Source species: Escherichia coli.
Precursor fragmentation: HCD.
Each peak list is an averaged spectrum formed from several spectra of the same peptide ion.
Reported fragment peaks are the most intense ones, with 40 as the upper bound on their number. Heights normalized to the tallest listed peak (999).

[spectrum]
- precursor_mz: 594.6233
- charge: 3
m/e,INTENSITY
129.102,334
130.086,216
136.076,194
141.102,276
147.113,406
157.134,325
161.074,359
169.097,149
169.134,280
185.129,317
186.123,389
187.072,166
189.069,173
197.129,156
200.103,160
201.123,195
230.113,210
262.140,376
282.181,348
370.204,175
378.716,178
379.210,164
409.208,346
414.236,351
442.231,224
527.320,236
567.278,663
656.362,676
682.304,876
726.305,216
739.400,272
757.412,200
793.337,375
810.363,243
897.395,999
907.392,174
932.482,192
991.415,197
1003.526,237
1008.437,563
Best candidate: [Carbamidomethyl]-LKDLETQSQDGTFDK
Assignment confidence: moderate, 65%
Alternative assignments: LK[Carbamidomethyl]DLETQSQDGTFDK [very weak, 25%]; LKD[Carbamidomethyl]LETQSQDGTFDK [very weak, 5%]
Source protein: Small ribosomal subunit protein uS2 (rpsB, P0A7V0) | Location: 114-128
Ions assigned for the leading candidate: y1 = 147.113, y2 = 262.140, y3 = 409.208, y5 = 567.278, y6 = 682.304, y7 = 810.363, y8 = 897.395, b3 = 414.236, b4 = 527.320, b5 = 656.362, b6 = 757.412, b6(2+) = 379.210, y1-H2O = 129.102, y1-NH3 = 130.086, y7-NH3 = 793.337, y9-NH3 = 1008.437, b2-NH3 = 282.181, b2-H2O(2+) = 141.102, b6-H2O = 739.400, b6-H2O(2+) = 370.204, internal TQ = 230.113